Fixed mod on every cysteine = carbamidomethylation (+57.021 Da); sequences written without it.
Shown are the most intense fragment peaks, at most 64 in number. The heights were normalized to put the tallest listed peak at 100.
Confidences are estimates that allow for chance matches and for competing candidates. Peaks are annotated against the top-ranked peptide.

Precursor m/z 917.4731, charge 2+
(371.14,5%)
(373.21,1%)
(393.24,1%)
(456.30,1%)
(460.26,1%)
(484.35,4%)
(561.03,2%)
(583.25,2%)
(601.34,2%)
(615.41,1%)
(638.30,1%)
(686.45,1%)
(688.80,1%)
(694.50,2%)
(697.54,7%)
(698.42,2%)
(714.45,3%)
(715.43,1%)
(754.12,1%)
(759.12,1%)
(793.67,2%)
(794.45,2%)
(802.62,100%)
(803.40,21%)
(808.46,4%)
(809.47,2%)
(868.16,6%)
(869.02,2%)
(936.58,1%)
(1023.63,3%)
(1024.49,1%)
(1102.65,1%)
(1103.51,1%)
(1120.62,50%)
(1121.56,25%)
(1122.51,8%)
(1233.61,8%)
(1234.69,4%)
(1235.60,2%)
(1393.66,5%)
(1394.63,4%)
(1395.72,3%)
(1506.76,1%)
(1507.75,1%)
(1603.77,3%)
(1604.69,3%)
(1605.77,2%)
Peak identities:
  802.62 y14++
  1120.62 y10
  1121.56 y10 isotope
  1233.61 y11
  697.54 y12++
  868.16 y15++
  1393.66 y12
  1234.69 y11 isotope
  1394.63 y12 isotope
  808.46 y7
  1603.77 y14
  1023.63 y9
  1604.69 y14 isotope
  714.45 b6
  561.03 y10++
  583.25 b5-H2O
  809.47 y7 isotope
  1024.49 y9 isotope
  715.43 b6 isotope
  460.26 y4
Putative peptide: VMPICLPSKNYAEVGR
Est. probability: 99%
Modifications: only the fixed ones
Precursor mass error: +2.1 ppm
Explained intensity: 76%
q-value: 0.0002
Source protein: Haptoglobin-related protein (HPR, P00739)
Location: 204-219
Organism: Homo sapiens

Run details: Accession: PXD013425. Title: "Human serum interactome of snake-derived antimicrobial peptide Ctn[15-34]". This one is from Homo sapiens. Enzyme used for proteolysis: trypsin. Acquisition details: instrument LTQ Orbitrap Velos, fragmentation CID. Fragment m/z values are accurate only to about 0.5.